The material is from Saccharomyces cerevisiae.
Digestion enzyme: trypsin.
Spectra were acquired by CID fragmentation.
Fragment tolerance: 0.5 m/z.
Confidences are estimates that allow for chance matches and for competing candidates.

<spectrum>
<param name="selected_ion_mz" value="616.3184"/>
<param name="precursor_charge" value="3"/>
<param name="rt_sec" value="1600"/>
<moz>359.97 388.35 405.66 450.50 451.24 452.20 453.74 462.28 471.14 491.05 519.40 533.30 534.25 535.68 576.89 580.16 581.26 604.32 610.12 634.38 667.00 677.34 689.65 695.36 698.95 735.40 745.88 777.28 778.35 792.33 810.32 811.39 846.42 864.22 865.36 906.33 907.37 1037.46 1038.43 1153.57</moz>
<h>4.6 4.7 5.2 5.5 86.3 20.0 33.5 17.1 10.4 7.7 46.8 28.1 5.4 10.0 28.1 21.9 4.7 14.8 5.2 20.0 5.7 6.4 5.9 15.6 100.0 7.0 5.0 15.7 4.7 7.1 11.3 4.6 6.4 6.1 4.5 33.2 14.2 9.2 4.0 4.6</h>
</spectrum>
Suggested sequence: [+304.2054]-DLPFEMDDEK[+304.2054]
Probability: 0.99
Also possible: -
Modifications: an iTRAQ 8-plex tag on the N-terminus and an iTRAQ 8-plex tag on K10
Molecular formula: C67[13C]14H127N17[15N]2O27S
Intensity explained: 87%
Backbone bonds with an ion: 7 of 9
From protein: Family of serine hydrolases 1 (FSH1, P38777)
Taxon: Saccharomyces cerevisiae
Neutral mass: 1845.933 Da
Fragment ions:
ion	m/z
y4++	405.66
y1+	451.24
y1+ isotope	452.20
b5++	453.74
y5-H2O++	462.28
y5++	471.14
b6++	519.40
b2+	533.30
b2+ isotope	534.25
y6++	535.68
b7++	576.89
y2+	580.16
y2+ isotope	581.26
b8++	634.38
y3-H2O+	677.34
y3+	695.36
b9++	698.95
b4+	777.28
b4+ isotope	778.35
y4-H2O+	792.33
y4+	810.32
y4+ isotope	811.39
b5+	906.33
b5+ isotope	907.37
b6+	1037.46
b6+ isotope	1038.43